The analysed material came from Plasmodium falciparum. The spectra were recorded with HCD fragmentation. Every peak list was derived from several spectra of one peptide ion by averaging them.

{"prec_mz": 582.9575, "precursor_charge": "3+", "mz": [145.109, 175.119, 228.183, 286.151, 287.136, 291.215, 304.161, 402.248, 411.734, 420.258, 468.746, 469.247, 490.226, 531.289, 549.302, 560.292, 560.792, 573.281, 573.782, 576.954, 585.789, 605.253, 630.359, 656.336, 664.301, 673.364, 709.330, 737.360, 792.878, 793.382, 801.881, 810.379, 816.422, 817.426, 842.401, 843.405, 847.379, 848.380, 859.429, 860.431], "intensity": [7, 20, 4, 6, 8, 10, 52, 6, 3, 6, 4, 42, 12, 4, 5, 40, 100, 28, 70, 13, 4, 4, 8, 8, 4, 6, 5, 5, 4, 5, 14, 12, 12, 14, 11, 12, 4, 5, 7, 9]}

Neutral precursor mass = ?
A neutral mass of 1745.851 Da follows from (m/z − 1.00728) × 3.

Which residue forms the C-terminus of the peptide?
Lysine [K].

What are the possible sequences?
(itraq4)-EFK(itraq4)EDTC(cam)EEK(itraq4)
Confidence: confident

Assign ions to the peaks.
145.109  tag ion
291.215  y1
402.248  y2-H2O
411.734  b4^2+
420.258  y2
469.247  b5^2+
531.289  y3-H2O
549.302  y3
576.954  precursor-H2O^3+
664.301  b8^2+
709.330  y4
737.360  y9^2+
810.379  y5